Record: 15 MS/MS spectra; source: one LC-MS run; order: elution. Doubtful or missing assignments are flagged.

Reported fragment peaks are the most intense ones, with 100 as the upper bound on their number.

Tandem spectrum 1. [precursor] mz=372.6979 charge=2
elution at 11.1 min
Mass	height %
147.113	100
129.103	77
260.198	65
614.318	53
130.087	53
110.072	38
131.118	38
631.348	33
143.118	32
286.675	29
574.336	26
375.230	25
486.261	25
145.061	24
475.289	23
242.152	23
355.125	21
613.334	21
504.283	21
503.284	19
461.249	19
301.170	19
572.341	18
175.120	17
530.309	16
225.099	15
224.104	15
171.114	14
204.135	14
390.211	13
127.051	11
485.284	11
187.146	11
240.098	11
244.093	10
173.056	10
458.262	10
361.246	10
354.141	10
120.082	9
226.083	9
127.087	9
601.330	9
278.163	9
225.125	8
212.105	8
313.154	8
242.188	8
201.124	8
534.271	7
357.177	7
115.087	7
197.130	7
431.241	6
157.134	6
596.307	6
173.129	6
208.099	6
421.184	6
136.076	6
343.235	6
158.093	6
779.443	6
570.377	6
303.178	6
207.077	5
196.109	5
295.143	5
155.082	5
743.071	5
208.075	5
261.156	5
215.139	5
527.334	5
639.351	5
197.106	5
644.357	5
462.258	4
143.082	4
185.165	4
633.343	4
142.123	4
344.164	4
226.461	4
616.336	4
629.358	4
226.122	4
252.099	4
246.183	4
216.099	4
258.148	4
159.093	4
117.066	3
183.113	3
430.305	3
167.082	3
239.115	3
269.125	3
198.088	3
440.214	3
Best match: DGPNTLK
Chance of being right: 0.95
Other contenders: none
Peak annotations: y1 = 147.113; y1-H2O = 129.103; y2 = 260.198; y1-NH3 = 130.087; y5++ = 286.675; a2 = 145.061; y4 = 475.289; y5 = 572.341; b2 = 173.056; y4-NH3 = 458.262; y3 = 361.246; y5-NH3++ = 278.163; y2-H2O = 242.188; y3-H2O = 343.235; y6 = 629.358; b3-H2O = 252.099; int. GPN = 269.125

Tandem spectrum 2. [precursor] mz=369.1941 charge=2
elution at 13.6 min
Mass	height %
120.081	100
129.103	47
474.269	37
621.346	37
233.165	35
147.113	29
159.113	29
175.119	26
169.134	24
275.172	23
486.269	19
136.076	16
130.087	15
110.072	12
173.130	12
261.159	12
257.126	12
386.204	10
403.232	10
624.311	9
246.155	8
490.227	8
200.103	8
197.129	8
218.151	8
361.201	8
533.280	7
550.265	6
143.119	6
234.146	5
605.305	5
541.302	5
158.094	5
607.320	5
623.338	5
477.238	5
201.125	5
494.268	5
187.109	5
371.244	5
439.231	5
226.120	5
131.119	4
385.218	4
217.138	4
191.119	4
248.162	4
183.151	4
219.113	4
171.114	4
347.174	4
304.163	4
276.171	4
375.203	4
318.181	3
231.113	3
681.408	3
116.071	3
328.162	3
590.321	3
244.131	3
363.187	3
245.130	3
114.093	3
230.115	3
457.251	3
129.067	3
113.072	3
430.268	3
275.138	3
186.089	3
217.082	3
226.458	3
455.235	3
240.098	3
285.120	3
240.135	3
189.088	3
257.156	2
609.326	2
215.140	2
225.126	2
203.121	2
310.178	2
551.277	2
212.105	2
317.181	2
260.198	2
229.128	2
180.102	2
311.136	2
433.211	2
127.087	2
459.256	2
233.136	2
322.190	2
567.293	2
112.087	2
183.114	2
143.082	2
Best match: IGFGDTK
Chance of being right: 0.75
Other contenders: none of these 0.25
Peak annotations: immonium F = 120.081; y1-H2O = 129.103; y1 = 147.113; y1-NH3 = 130.087; y6 = 624.311; b5 = 490.227; a2 = 143.119; y2 = 248.162; b2 = 171.114; b4 = 375.203; b3 = 318.181; y3 = 363.187; y5-H2O++ = 275.138

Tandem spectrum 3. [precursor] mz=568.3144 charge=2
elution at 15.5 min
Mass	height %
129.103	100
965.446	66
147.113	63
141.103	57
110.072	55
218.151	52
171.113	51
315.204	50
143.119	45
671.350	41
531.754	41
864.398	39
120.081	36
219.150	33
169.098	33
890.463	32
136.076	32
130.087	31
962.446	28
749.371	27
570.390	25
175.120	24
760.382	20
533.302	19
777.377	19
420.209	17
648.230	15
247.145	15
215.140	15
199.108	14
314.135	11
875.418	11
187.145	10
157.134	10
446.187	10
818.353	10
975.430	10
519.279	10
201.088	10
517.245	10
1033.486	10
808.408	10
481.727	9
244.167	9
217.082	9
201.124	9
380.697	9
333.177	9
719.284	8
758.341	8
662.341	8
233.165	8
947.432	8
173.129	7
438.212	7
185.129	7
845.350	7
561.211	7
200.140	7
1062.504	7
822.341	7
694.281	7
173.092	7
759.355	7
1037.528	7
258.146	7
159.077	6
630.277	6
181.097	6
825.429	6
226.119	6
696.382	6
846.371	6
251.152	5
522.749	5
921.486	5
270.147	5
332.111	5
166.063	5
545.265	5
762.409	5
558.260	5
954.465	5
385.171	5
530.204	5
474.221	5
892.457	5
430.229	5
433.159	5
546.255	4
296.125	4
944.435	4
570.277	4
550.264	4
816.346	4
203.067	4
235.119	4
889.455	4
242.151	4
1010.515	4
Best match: no peptide assigned

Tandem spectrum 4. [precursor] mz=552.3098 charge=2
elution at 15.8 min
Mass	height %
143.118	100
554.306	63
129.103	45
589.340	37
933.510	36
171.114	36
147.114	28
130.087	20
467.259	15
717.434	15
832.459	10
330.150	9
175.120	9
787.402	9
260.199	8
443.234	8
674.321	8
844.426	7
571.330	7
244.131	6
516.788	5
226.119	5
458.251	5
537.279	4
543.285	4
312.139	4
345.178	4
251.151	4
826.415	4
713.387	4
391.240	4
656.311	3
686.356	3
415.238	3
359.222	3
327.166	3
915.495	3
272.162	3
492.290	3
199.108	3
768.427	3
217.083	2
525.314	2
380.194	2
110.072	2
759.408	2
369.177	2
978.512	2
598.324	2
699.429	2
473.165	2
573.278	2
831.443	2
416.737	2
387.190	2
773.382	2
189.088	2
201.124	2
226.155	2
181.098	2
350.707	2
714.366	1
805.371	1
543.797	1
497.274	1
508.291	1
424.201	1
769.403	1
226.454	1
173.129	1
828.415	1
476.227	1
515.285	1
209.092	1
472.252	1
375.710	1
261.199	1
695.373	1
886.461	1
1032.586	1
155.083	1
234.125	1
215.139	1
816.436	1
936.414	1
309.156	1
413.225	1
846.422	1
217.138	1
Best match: GITDPTKFPK
Chance of being right: 0.60
Other contenders: none of these 0.40
Peak annotations: a2 = 143.118; y1-H2O = 129.103; y8 = 933.510; b2 = 171.114; y1 = 147.114; y1-NH3 = 130.087; y8++ = 467.259; y6 = 717.434; y7 = 832.459; int. PTKFP = 571.330; y8-H2O++ = 458.251; b7 = 713.387; y3 = 391.240; y6++ = 359.222; y8-H2O = 915.495; b3 = 272.162; int. PT = 199.108; int. TD = 217.083; b4-H2O = 369.177; y6-H2O = 699.429; y7++ = 416.737; b4 = 387.190; int. TD-CO = 189.088; y2-H2O = 226.155; int. PT-H2O = 181.098; y6-NH3++ = 350.707; prec-NH3++ = 543.797; y9-NH3++ = 515.285; b7-H2O = 695.373; int. IT = 215.139

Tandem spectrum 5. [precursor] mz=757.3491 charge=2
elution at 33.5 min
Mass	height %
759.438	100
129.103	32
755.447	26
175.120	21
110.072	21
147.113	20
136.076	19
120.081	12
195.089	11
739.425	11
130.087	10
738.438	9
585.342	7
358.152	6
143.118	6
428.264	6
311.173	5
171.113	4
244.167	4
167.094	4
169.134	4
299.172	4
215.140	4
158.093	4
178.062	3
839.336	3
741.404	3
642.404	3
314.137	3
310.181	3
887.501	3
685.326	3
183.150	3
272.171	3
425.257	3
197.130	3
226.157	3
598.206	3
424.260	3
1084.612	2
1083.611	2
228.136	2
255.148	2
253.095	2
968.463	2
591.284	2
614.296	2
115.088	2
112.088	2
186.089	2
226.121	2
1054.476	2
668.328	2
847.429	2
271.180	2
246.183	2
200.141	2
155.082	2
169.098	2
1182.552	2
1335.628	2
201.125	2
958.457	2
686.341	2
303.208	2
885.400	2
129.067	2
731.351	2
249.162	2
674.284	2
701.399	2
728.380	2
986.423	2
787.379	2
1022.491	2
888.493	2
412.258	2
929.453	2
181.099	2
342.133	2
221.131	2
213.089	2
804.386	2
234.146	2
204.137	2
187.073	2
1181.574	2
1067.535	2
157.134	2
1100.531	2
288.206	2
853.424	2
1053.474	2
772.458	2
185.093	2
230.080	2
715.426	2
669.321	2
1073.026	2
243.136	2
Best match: unknown

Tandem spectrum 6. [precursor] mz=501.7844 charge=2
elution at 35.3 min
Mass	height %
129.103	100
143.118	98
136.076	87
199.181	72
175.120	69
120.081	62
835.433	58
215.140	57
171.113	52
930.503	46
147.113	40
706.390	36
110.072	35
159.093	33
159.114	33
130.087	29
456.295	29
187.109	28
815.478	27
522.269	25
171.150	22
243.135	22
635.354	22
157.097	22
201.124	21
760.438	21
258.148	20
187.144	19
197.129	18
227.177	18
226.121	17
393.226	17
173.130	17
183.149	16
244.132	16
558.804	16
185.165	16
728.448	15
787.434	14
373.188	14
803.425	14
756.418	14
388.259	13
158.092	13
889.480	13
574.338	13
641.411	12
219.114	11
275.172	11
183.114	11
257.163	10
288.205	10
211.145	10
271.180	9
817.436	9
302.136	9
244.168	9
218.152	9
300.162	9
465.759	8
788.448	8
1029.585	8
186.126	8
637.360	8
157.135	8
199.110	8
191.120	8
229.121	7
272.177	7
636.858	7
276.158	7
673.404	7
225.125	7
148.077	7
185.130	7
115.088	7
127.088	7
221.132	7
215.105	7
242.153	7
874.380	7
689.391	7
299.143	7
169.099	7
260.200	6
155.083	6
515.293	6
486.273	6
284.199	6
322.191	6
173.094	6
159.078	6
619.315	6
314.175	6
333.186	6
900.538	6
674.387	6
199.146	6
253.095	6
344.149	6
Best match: IESVWLQK
Chance of being right: 0.95
Other contenders: none
Peak annotations: y1-H2O = 129.103; a2 = 215.140; y1 = 147.113; immonium W = 159.093; y1-NH3 = 130.087; b2 = 243.135; y6 = 760.438; y2-NH3 = 258.148; y3 = 388.259; y7 = 889.480; y4 = 574.338; y2 = 275.172; y2-H2O = 257.163; y5 = 673.404; b2-H2O = 225.125
Probably mixed in: IIGVSVDSSGKPALR, charge 3, m/z 500.29; its peaks: y1 = 175.120; b2 = 227.177; b3 = 284.199; y2 = 288.205; y4 = 456.295; y6 = 641.411; y7 = 728.448; y8 = 815.478; y9 = 930.503

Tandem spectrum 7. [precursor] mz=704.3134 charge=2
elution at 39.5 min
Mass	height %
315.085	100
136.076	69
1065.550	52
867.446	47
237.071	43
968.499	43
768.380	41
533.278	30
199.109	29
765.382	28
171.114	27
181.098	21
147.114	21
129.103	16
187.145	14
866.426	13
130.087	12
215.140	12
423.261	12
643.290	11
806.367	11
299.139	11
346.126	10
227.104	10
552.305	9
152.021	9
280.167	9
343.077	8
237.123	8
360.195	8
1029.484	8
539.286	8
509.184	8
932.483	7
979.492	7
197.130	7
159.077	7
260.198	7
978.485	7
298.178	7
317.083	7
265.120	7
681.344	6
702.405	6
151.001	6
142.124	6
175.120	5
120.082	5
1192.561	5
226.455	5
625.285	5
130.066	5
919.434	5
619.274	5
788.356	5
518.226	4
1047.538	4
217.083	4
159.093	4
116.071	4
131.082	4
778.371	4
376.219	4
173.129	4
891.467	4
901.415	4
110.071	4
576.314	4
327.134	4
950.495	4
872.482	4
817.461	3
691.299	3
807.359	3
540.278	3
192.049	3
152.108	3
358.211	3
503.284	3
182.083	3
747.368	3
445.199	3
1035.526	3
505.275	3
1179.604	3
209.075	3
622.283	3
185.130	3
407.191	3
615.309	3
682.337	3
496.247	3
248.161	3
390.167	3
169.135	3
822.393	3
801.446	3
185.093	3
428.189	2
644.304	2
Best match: no confident match
A peptide near this m/z would explain some peaks: LTYYTPEYQTK, charge 2, m/z 703.84; its peaks: y1 = 147.114; b2 = 215.140; y2 = 248.161; y3 = 376.219; y4 = 539.286; y6 = 765.382; y7 = 866.426; y8 = 1029.484

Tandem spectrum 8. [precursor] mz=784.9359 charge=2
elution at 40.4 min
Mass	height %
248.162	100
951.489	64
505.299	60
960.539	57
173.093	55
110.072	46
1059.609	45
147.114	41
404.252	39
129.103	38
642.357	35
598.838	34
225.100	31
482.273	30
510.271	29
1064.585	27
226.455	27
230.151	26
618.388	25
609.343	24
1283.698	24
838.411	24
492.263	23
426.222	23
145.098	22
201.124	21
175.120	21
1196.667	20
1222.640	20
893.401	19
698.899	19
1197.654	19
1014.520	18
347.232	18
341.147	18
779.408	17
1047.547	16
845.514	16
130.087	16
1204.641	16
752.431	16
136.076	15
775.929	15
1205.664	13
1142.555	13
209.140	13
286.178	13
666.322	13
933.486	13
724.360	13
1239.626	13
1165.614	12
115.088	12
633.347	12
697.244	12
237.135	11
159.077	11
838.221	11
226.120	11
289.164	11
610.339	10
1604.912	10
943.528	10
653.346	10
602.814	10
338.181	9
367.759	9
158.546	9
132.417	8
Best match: ASLFSTRSLTTGVTK
Chance of being right: 0.85
Other contenders: none of these 0.15
Peak annotations: y2 = 248.162; y5 = 505.299; y1 = 147.114; y4 = 404.252; y1-H2O = 129.103; b9++ = 482.273; b10 = 1064.585; y2-H2O = 230.151; int. FSTR = 492.263; b12 = 1222.640; y3 = 347.232; b10-NH3 = 1047.547; y1-NH3 = 130.087; b12-H2O = 1204.641; prec-H2O++ = 775.929; b11 = 1165.614; b2 = 159.077; b12-H2O++ = 602.814

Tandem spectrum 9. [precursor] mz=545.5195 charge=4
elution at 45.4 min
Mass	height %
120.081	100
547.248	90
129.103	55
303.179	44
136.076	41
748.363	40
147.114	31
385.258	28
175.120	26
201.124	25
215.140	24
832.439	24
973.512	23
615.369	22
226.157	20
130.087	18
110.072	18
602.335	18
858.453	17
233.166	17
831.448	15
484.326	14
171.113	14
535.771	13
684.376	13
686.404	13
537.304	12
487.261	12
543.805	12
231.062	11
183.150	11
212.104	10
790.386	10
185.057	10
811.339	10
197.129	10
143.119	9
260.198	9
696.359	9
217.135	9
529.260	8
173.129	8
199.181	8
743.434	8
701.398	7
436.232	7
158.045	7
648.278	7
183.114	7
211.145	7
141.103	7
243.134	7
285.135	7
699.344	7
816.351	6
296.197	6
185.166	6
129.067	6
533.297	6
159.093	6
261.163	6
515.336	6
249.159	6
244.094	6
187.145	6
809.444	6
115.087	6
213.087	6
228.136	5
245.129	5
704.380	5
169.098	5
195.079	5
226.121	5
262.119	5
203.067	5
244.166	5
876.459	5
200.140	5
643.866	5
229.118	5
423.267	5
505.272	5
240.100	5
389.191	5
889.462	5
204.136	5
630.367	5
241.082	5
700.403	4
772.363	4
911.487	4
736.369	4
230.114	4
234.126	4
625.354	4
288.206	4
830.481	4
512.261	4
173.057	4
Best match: no reliable match

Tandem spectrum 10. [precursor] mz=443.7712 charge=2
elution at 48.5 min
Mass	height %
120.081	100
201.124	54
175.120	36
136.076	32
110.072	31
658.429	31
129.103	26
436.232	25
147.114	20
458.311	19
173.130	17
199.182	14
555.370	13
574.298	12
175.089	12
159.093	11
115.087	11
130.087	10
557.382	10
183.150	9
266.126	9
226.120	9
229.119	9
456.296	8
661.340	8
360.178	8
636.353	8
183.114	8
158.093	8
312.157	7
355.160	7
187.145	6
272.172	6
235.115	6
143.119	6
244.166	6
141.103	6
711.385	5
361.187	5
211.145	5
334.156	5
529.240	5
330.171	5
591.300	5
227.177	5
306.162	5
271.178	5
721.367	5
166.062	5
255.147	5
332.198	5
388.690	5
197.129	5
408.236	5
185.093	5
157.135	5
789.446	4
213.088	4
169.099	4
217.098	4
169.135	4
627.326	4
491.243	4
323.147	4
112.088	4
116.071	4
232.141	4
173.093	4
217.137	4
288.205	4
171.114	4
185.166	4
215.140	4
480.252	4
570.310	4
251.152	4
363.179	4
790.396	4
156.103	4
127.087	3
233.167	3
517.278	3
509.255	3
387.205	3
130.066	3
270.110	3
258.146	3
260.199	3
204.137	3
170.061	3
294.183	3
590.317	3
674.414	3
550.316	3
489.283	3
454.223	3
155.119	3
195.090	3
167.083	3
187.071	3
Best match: DITVGLIR
Chance of being right: 0.65
Other contenders: none of these 0.35
Peak annotations: a2 = 201.124; y1 = 175.120; y6 = 658.429; y4 = 458.311; y5 = 557.382; b2 = 229.119; y1-NH3 = 158.093; b3-H2O = 312.157; b3 = 330.171; y2-NH3 = 271.178; immonium R-NH3 = 112.088; y2 = 288.205; int. TVG = 258.146

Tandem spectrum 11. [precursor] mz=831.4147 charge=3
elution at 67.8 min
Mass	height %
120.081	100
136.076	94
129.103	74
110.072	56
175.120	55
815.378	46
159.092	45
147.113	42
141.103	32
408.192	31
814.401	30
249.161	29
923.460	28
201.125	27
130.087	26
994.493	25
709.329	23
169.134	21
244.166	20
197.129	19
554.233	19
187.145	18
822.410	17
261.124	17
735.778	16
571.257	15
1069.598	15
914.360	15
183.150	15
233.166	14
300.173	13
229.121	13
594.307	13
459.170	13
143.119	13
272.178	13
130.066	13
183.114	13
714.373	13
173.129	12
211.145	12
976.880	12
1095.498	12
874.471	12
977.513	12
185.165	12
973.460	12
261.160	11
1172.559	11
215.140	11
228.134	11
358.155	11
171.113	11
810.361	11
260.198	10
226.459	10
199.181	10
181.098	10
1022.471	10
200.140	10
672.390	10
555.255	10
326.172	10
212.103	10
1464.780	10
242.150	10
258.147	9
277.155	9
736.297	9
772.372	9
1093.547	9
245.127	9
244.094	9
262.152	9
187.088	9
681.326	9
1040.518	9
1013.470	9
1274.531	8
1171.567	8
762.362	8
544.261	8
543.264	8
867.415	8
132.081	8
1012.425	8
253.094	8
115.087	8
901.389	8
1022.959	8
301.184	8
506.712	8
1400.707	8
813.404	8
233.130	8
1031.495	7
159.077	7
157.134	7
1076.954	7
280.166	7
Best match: DKIDELPMATGVEVATIDSFQGR
Chance of being right: 0.90
Other contenders: none
Peak annotations: immonium F = 120.081; y1 = 175.120; y8 = 923.460; y9 = 994.493; y6 = 709.329; y7 = 822.410; y5 = 594.307; b6 = 714.373; y10 = 1093.547; y13-NH3++ = 681.326; b11 = 1171.567

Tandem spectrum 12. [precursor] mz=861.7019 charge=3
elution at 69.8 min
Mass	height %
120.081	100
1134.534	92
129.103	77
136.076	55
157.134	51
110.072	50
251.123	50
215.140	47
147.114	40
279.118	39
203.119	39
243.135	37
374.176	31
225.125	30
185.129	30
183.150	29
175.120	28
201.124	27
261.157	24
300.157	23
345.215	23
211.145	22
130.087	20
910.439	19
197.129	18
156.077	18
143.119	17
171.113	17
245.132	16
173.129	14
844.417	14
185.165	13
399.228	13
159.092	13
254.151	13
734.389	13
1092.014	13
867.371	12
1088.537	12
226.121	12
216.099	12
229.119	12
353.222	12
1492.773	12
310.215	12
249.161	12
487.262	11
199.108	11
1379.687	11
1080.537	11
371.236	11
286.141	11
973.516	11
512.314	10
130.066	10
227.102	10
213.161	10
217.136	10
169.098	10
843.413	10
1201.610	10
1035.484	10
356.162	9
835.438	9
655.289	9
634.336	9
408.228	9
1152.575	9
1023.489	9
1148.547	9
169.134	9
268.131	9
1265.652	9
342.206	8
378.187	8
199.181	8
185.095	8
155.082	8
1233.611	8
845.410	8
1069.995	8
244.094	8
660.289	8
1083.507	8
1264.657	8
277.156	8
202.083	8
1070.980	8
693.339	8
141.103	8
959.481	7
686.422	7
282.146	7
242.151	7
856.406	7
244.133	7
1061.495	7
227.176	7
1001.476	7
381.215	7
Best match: unassigned

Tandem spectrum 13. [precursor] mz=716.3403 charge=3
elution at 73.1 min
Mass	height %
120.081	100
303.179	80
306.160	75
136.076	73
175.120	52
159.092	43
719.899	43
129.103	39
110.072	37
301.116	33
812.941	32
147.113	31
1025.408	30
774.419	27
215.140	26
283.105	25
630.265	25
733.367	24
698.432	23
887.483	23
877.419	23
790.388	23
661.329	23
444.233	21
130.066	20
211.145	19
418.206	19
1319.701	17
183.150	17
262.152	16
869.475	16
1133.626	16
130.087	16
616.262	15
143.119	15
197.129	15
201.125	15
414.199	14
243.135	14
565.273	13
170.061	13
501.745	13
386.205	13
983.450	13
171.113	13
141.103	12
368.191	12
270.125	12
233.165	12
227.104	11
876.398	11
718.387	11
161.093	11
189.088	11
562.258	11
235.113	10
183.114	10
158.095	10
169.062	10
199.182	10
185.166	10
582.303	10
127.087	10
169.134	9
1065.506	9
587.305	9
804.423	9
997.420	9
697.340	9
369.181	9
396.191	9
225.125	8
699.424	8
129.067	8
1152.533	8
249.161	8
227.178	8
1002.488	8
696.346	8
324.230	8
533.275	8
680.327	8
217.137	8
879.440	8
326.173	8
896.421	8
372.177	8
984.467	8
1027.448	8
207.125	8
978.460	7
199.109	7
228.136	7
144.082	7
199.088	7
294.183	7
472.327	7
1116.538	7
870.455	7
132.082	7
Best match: no peptide assigned

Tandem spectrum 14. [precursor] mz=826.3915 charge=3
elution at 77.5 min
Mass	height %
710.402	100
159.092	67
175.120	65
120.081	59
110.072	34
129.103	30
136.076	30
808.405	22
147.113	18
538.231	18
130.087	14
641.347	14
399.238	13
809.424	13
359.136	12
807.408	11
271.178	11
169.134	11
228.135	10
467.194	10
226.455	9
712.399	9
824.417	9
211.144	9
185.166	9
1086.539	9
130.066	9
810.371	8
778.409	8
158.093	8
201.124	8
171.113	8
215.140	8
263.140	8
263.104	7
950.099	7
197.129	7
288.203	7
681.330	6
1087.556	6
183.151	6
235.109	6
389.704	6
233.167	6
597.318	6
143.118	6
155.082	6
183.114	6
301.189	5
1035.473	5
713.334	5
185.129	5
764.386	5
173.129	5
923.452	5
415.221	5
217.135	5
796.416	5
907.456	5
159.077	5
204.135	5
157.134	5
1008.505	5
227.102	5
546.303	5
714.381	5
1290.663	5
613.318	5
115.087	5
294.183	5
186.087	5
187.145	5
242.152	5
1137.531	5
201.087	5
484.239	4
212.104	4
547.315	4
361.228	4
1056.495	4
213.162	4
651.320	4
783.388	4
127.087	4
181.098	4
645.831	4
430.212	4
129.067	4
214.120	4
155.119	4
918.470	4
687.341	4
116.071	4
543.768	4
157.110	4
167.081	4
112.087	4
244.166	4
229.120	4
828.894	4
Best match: unidentified

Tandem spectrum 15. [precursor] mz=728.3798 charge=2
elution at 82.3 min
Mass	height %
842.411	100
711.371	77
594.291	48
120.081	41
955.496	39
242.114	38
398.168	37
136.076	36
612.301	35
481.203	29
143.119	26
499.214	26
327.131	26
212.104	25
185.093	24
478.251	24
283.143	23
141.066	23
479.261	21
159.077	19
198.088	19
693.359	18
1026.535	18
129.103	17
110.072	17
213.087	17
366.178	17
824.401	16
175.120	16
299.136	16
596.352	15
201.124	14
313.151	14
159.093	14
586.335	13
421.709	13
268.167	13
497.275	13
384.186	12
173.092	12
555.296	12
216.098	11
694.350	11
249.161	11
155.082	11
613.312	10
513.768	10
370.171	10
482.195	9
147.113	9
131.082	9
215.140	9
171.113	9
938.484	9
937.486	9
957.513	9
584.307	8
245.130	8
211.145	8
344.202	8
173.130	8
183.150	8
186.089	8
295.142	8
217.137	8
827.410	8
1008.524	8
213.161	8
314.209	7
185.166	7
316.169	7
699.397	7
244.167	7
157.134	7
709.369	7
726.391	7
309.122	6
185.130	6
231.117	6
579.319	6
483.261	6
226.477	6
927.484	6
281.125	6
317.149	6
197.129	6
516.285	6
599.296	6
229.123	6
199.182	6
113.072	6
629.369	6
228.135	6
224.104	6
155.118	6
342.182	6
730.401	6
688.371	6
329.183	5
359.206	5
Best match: not identified

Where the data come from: Digest: trypsin. Precursor fragmentation: HCD.